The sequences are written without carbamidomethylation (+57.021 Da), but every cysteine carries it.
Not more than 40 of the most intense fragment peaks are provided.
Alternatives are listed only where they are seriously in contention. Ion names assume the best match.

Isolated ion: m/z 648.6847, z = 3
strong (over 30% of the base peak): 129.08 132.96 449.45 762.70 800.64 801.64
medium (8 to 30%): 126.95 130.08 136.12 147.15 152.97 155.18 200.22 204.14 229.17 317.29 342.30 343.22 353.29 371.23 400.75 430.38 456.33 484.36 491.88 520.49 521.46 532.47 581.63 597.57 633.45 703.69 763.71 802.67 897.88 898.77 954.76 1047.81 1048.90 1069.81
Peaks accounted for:
y1 147.15
y2 204.14
y3 317.29
y4 430.38
y7 703.69
y8 800.64
y9 897.88
y9++ 449.45
y10 954.76
y11 1069.81
b4 520.49
b9 1047.81
b6 or y15++ 762.70
Imm-Y 136.12
y8 isotope 801.64
y9 isotope 898.77
Proposed sequence: KEYVELLDGPPGSEIIGK [confident]
Modified residues: none
Formula: C88H142N20O29
Monoisotopic mass: 1943.0252 Da
Precursor mass error: +3.7 ppm
Explained intensity: 54%
Backbone bonds with an ion: 10 of 17
Neutral mass: 1943.032 Da
Cleavage: one end was not made by the enzyme

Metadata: Organism: Sus scrofa domesticus. Sample conditions: strain: Yorkshire; material: seminal plasma extracellular vesicles; extract: ultracentrifugation-isolated vesicles, urea lysis, FASP trypsin digest. The proteins underwent trypsin digestion. Run on Orbitrap Fusion, fragmented with HCD. Low-resolution MS/MS; allow 0.5 m/z on fragment masses.